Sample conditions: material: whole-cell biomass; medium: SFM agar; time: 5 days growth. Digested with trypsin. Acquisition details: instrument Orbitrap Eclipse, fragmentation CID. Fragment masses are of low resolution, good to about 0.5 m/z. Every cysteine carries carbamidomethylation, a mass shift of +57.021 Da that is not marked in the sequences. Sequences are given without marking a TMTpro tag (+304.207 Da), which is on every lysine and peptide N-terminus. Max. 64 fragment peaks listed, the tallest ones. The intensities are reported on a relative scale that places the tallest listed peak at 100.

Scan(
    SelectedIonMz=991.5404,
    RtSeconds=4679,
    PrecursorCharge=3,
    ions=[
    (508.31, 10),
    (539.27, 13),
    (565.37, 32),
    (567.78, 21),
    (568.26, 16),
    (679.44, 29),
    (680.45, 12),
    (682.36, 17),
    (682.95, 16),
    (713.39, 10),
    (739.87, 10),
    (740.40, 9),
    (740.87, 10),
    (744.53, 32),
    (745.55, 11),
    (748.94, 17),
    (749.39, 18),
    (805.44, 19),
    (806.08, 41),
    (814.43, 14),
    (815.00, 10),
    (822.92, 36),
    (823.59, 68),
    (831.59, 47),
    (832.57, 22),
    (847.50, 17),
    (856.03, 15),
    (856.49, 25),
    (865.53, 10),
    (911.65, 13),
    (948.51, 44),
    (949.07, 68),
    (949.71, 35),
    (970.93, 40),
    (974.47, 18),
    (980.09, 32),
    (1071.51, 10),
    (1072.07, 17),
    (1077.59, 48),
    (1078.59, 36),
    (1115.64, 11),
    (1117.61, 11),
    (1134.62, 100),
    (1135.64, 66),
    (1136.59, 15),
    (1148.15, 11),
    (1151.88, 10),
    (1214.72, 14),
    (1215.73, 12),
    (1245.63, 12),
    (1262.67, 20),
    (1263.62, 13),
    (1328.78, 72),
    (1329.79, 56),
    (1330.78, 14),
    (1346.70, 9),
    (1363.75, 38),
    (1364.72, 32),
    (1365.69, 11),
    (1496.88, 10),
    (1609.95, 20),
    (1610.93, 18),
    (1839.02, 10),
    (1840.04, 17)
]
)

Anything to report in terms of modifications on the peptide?
No modifications to list.

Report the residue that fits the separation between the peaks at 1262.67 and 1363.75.
Here the gap is 101.08, a match for threonine (T) with its residue mass of 101.05.

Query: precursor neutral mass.
With 1.00728 as the proton mass, (m/z − 1.00728) × 3 = 2971.599 Da.

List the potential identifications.
LVQVSPANTNPALTQGPDWNGGK, near certain, 99%

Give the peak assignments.
ion	m/z
y8	1134.62
b10	1328.78
y8 13C	1135.64
b10 13C	1329.79
y7	1077.59
b5	831.59
b16++	948.51
y10	1363.75
y7 13C	1078.59
y13++	822.92
y10 13C	1364.72
b4	744.53
y3	565.37
y4	679.44
b5 13C	832.57
y8++	567.78
y9	1262.67
b13	1609.95
b13++	805.44
b12++	749.39
b13 13C	1610.93
y10++	682.36
b14++	856.03
b9	1214.72
y9 13C	1263.62
y7++	539.27
b9 13C	1215.73
y9-NH3	1245.63
y4 13C	680.45
b4 13C	745.55
y8-NH3	1117.61
b15	1839.02
b12	1496.88
y18++	1071.51
b11++	713.39
y5	865.53
y2	508.31
y10-NH3	1346.70

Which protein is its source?
Branched-chain amino acid ABC transporter, amino acid-binding protein (KY5_1964, A0A291Q5U5), residues 133 to 155.